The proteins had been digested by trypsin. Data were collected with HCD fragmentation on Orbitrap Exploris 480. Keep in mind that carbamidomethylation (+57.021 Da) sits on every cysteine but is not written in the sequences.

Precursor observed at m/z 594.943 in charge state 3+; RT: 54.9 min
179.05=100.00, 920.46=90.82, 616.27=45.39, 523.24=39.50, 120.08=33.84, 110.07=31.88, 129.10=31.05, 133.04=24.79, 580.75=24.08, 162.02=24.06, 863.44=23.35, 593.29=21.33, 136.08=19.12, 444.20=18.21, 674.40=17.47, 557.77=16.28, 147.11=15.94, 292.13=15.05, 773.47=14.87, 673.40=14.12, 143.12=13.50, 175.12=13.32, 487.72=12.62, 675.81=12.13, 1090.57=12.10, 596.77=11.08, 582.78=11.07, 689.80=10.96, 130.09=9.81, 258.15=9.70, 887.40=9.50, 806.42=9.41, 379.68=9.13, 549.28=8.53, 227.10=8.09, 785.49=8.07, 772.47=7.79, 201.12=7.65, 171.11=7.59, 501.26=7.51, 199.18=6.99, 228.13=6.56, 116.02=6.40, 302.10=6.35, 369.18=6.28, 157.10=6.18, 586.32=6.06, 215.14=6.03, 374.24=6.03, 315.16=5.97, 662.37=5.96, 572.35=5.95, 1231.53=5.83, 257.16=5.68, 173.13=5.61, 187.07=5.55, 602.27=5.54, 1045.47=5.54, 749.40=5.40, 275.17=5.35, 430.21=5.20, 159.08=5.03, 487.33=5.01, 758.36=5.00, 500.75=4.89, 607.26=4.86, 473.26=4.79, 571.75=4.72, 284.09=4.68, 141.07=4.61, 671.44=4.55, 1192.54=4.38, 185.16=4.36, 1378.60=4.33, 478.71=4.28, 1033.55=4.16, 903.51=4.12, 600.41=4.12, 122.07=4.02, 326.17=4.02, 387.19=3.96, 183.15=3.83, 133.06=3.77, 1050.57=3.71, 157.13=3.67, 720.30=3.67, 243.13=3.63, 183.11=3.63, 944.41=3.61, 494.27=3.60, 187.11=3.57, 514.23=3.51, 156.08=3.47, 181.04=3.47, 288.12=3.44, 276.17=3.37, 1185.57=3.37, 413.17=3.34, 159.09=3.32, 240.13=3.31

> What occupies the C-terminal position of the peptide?
Cysteine (C)

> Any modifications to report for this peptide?
Negative.

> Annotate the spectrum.
* 179.05 = y1
* 292.13 = y2
* 187.07 = b2
* 413.17 = b4
* 944.41 = b9
* 580.75 = b11^2+
* 1231.53 = b12
* 616.27 = b12^2+
* 1378.60 = b13
* 689.80 = b13^2+
* 571.75 = b11-18^2+
* 607.26 = b12-18^2+
* 159.08 = a2
* 288.12 = int. SEA
* 326.17 = int. PEV
* 110.07 = imm. H
* 120.08 = imm. F
* 133.04 = imm. C(cam)

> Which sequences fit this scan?
* ADPEVHGTHSEAFIIC | 0.99